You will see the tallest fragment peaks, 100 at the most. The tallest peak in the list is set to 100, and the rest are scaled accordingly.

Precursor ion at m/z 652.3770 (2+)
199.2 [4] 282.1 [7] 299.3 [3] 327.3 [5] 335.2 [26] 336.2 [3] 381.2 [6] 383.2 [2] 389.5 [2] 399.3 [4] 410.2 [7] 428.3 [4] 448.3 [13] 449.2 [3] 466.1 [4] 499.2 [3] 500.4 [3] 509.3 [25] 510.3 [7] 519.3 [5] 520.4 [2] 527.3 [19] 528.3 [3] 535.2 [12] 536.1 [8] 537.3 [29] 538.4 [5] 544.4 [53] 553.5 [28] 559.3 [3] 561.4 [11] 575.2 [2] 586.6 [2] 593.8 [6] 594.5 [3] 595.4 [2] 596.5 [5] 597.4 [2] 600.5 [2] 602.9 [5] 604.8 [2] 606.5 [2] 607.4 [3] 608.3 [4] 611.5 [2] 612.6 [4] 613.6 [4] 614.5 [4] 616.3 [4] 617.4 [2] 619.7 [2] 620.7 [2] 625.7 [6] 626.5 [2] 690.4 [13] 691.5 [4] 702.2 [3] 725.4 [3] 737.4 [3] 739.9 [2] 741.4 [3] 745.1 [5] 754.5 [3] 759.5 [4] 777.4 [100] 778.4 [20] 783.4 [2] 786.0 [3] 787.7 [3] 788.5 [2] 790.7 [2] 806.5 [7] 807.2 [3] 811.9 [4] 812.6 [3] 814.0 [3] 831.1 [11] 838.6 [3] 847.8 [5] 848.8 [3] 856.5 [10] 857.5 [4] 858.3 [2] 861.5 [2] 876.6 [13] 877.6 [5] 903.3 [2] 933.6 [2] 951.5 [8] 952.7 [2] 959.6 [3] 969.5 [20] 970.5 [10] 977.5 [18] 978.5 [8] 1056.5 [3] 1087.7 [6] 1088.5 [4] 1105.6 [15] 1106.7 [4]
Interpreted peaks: y3 +STK 335.2; y4 +L 448.3; y5 +L 561.4; y6 +E 690.4; y7 +S 777.4; y8 +V 876.6; y9 +T 977.5; y10 +Q 1105.6; y10(2+) 553.5; b2 +VV 199.2; b3 +Q 327.3; b4 +T 428.3; b5 +V 527.3; b8 +SEL 856.5; b9 +L 969.5; y7-H2O 759.5; y9-H2O 959.6; y10-H2O 1087.7; y10-H2O(2+) 544.4; b4-H2O 410.2; b5-H2O 509.3; b7-H2O 725.4; b8-H2O 838.6; a3 299.3; y4 isotope 449.2; b5 isotope 528.3; y6 isotope 691.5; y7 isotope 778.4; b8 isotope 857.5; y8 isotope 877.6; b9 isotope 970.5; y9 isotope 978.5; y10 isotope 1106.7
Top hit: VVQTVSELLSTK, firm, 99%
Modified residues: none
Calculated monoisotopic mass: 1302.7395 Da
Precursor mass error: -0.0 ppm
Share of listed intensity explained: 63%
Backbone bonds with an ion: 8 of 11
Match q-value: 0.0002
Protein: Uncharacterized protein (TCDM_05355, V5BJ36)
Position in protein: 454-465
Order taken from the database: S10-K12

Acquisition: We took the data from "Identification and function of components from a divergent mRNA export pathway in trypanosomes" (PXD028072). Sample from Trypanosoma cruzi Dm28c. Sample conditions: strain: Dm28c; genotype: wild type. The digesting enzyme was trypsin. Mass spectrometer: LTQ Orbitrap XL ETD. MS2 resolution: low (0.5 m/z tolerance).